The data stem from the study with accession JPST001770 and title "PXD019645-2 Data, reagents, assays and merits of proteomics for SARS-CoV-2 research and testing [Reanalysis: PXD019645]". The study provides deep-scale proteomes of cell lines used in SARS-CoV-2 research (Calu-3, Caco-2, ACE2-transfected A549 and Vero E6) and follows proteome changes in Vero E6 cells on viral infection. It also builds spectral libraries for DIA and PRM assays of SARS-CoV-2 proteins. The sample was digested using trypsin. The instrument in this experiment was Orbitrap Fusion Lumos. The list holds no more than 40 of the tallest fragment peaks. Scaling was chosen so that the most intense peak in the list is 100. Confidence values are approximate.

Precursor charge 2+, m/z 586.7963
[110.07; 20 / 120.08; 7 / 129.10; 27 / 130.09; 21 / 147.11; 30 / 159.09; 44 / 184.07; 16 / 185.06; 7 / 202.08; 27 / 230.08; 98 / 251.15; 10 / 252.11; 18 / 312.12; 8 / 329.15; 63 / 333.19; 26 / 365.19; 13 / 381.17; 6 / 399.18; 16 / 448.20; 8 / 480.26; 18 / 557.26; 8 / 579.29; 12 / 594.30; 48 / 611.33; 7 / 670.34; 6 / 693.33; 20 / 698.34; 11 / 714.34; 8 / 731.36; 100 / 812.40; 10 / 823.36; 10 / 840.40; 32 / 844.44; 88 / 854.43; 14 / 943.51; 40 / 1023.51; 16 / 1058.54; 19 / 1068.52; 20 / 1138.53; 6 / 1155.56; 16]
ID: NDVLHNFWK, probability 0.99
PTMs: none
Chemical formula: C55H77N15O14
Share of listed intensity explained: 86%
Cleavages seen: 8 of 8
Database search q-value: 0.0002
Neutral mass: 1171.578 Da
Explained peaks:
H immonium: 110.07
F immonium: 120.08
y1-H2O+: 129.10
y1-NH3+: 130.09
y1+: 147.11
W immonium: 159.09
a2+: 202.08
b2+: 230.08
int LH: 251.15
int HN: 252.11
b3-NH3+: 312.12
b3+: 329.15
y2+: 333.19
int LHN: 365.19
int HNF: 399.18
int NFW: 448.20
y3+: 480.26
b5+: 579.29
y4+: 594.30
b6+: 693.33
y5-NH3+: 714.34
y5+: 731.36
a7+: 812.40
b7-NH3+: 823.36
b7+: 840.40
y6+: 844.44
y7+: 943.51
y8+: 1058.54